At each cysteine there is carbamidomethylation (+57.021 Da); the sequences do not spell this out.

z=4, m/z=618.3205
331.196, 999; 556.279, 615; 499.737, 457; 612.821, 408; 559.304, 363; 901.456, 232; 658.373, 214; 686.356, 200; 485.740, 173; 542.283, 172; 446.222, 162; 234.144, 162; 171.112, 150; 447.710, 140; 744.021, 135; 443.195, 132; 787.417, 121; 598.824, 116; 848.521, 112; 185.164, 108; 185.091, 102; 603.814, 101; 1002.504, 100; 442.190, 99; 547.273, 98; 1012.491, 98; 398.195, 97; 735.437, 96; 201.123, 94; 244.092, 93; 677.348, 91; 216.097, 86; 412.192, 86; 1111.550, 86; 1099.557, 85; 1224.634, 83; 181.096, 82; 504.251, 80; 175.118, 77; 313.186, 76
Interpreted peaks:
* 234.14 = y2
* 331.20 = y3
* 446.22 = y4
* 559.30 = y5
* 658.37 = y6
* 787.42 = y7
* 901.46 = y8
* 1002.50 = y9
* 1099.56 = y10
* 443.20 = b8^2
* 499.74 = b9^2
* 1111.55 = b10
* 556.28 = b10^2
* 1224.63 = b11
* 612.82 = b11^2
* 686.36 = b12^2
* 313.19 = y3-H2O
* 542.28 = y5-NH3
* 547.27 = b10-H2O^2
* 603.81 = b11-H2O^2
* 677.35 = b12-H2O^2
* 171.11 = internal GL
* 185.09 = internal PS
* 216.10 = internal TN
* 244.09 = internal NE
* 442.19 = internal PTNE
Call: CKTEAHTGLLLFPTNEVLDPSK [99%]
Chemical formula: C109H176N28O35S
Theoretical neutral mass: 2469.2574 Da
Matched intensity: 79%
Cleavages seen: 13 of 21
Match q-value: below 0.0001
Source protein: Desmoplakin b (LOC115591463, A0A671W225)
Position in protein: 3135-3156
Measured neutral mass: 2469.253 Da
Residues whose order the peaks leave open: C1-G8, S21-K22

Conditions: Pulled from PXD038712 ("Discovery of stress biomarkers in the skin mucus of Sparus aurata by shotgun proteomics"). The specimen is from Sparus aurata. Recorded for this sample: material: skin mucus; treatment: hypoxia. The digesting enzyme was trypsin. Instrument used: Q Exactive.